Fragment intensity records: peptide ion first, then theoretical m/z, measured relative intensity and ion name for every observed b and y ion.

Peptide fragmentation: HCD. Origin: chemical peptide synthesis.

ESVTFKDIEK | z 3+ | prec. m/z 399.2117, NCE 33
147.11 83 y1
217.08 3 b2
276.16 21 y2
316.68 14 y5(2+)
389.24 34 y3
390.22 56 y6(2+)
440.74 86 y7(2+)
490.28 13 y8(2+)
504.27 81 y4
533.79 6 y9(2+)
632.36 100 y5
779.43 32 y6
880.48 21 y7

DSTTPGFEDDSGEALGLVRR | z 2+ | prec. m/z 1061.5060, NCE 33
175.12 22 y1
203.07 3 b2
304.11 3 b3
331.22 2 y2
405.16 3 b4
430.29 1 y3
529.31 53 y10(2+)
543.37 1 y4
559.24 1 b6
586.82 49 y11(2+)
600.39 4 y5
644.34 10 y12(2+)
706.30 1 b7
708.86 3 y13(2+)
713.48 2 y6
782.39 5 y14(2+)
784.52 10 y7
810.90 3 y15(2+)
835.35 1 b8
859.43 65 y16(2+)
909.95 10 y17(2+)
950.37 1 b9
960.48 4 y18(2+)
970.58 2 y9
1003.99 100 y19(2+)
1057.61 27 y10
1065.40 2 b10
1172.64 10 y11
1287.67 2 y12

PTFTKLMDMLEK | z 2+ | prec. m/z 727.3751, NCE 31
147.11 52 y1
199.11 56 b2
276.16 31 y2
346.18 8 b3
389.24 8 y3
447.22 25 b4
520.28 50 y4
554.79 21 y9(2+)
575.32 40 b5
628.32 53 y10(2+)
635.31 26 y5
678.85 59 y11(2+)
688.40 45 b6
766.35 63 y6
819.44 11 b7
879.43 100 y7
934.47 28 b8
1007.53 50 y8
1065.51 21 b9
1108.57 90 y9
1178.59 25 b10
1255.64 52 y10
1307.64 22 b11
1356.69 9 y11

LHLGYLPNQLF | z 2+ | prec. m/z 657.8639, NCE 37
166.09 34 y1
251.15 44 b2
279.17 15 y2
364.23 22 b3
397.73 2 b7(2+)
421.26 8 b4
518.78 3 b9(2+)
584.32 55 b5
618.32 4 y5
697.40 100 b6
794.46 3 b7
908.50 12 b8
1036.56 15 b9

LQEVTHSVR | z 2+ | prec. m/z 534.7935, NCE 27
175.12 6 y1
242.15 58 b2
249.64 1 y4(2+)
274.19 2 y2
300.17 1 y5(2+)
349.70 1 y6(2+)
361.22 10 y3
371.19 27 b3
414.22 14 y7(2+)
478.25 35 y8(2+)
498.28 16 y4
571.31 2 b5
599.33 41 y5
698.39 31 y6
708.37 4 b6
795.40 1 b7
827.44 100 y7
894.47 2 b8
955.50 5 y8

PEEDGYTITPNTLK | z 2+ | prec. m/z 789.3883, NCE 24
147.11 33 y1
227.10 88 b2
260.20 13 y2
356.15 52 b3
361.24 8 y3
471.17 79 b4
528.19 11 b5
572.34 95 y5
673.39 100 y6
676.34 22 y12(2+)
691.26 43 b6
786.47 44 y7
792.30 20 b7
887.52 78 y8
905.39 23 b8
1006.44 37 b9
1107.60 45 y10
1222.63 33 y11
1351.67 56 y12
1480.72 12 y13

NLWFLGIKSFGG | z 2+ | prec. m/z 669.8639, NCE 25
133.06 8 y2
228.13 47 b2
280.13 7 y3
367.16 2 y4
414.21 81 b3
495.26 37 y5
530.30 1 b9(2+)
556.30 17 y10(2+)
561.28 34 b4
608.34 14 y6
665.36 97 y7
674.37 14 b5
731.39 7 b6
778.45 74 y8
844.47 8 b7
925.51 100 y9
1059.60 9 b9
1111.59 68 y10
1206.67 2 b10

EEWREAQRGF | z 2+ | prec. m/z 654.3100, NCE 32
166.09 6 y1
223.11 8 y2
259.09 6 b2
379.21 4 y3
432.23 2 y7(2+)
507.27 6 y4
525.27 100 y8(2+)
543.26 21 b8(2+)
571.77 13 b9(2+)
578.30 16 y5
589.79 23 y9(2+)
601.27 6 b4
707.35 22 y6
730.32 5 b5
801.35 6 b6
929.41 9 b7

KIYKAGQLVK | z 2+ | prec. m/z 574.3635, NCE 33
147.11 85 y1
242.19 10 b2
246.18 13 y2
359.27 5 y3
372.24 5 y7(2+)
405.25 8 b3
451.78 4 b8(2+)
453.77 10 y8(2+)
487.32 11 y4
510.32 5 y9(2+)
533.34 10 b4
544.35 15 y5
615.38 38 y6
743.48 38 y7
789.46 8 b7
906.54 100 y8
1019.62 28 y9

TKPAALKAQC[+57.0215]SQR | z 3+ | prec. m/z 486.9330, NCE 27
175.12 1 y1
230.15 12 b2
390.21 1 y3
439.22 1 y7(2+)
495.76 1 y8(2+)
531.28 3 y9(2+)
550.24 1 y4
566.80 4 y10(2+)
615.32 100 y11(2+)
678.30 1 y5
749.34 5 y6
877.43 3 y7
990.51 1 y8
1061.55 1 y9

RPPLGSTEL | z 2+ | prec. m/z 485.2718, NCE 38
132.10 100 y1
232.65 2 b4(2+)
254.16 30 b2
261.16 6 b5(2+)
304.68 1 b6(2+)
351.21 4 b3
355.20 3 b7(2+)
362.19 2 y3
419.72 2 b8(2+)
464.30 35 b4
521.32 58 b5
608.35 39 b6
709.40 53 b7
838.44 71 b8

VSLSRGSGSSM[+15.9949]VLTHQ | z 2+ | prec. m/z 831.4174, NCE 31
147.08 2 y1
284.14 12 y2
385.18 7 y3
498.27 2 y4
533.25 1 b11(2+)
543.32 1 b5
582.79 1 b12(2+)
689.85 2 b14(2+)
744.40 5 b8
758.38 4 b15(2+)
781.88 1 y15(2+)
831.40 100 y7
831.43 100 b9
918.43 1 y8
918.46 1 b10
1065.50 1 b11
1164.57 2 b12
1277.65 6 b13
1378.70 6 b14

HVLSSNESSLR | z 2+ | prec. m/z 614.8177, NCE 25
175.12 2 y1
237.13 68 b2
350.22 10 b3
375.24 1 y3
437.25 3 b4
462.27 4 y4
524.28 1 b5
546.29 2 y10(2+)
638.33 1 b6
705.35 3 y6
767.37 2 b7
792.38 7 y7
854.40 1 b8
879.42 25 y8
941.43 1 b9
992.50 100 y9
1091.57 16 y10

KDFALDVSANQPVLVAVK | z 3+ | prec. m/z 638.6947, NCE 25
147.11 22 y1
246.18 3 y2
317.22 13 y3
363.25 29 y7(2+)
416.29 6 y4
438.73 8 b8(2+)
462.23 4 b4
529.37 8 y5
531.27 8 b10(2+)
575.32 15 b5
595.30 20 b11(2+)
628.44 9 y6
690.35 15 b6
725.49 100 y7
789.41 16 b7
853.55 8 y8
876.45 11 b8
947.48 12 b9
967.59 7 y9
1061.53 6 b10
1189.58 5 b11